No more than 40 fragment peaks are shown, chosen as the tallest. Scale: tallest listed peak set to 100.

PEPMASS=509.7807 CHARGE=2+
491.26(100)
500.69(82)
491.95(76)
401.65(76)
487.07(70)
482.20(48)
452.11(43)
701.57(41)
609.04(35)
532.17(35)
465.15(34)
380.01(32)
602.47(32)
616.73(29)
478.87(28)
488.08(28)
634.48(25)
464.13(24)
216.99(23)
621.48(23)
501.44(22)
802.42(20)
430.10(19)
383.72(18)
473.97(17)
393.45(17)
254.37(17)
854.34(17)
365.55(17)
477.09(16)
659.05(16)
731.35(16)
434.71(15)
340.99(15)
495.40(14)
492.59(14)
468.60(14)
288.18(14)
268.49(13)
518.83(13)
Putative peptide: DTTVDKAIR
Match confidence: firm
Mods: none
Share of listed intensity explained: 40%
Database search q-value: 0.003
Protein: RNA-binding protein KhpB (khpB, A0A2T5IIM1)
Position in protein: 8-16
Peak annotations:
500.69,prec-H2O^2+
401.65,y7^2+
487.07,y4
452.11,y8^2+
701.57,y6
532.17,b5
602.47,y5
488.08,y4 isotope
216.99,b2
802.42,y7
731.35,b7
288.18,y2

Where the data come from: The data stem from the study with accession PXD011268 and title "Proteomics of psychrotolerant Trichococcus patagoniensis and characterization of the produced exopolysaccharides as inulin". Sample: Trichococcus patagoniensis. Sample conditions: strain: DSM 18806T; material: cells; treatment: growth at 30 °C; extract: French press lysate, in-gel tryptic digest; fraction: gel slice b. Digest: trypsin. The instrument was LTQ Orbitrap, and the fragmentation method was CID. Fragment tolerance: 0.5 m/z.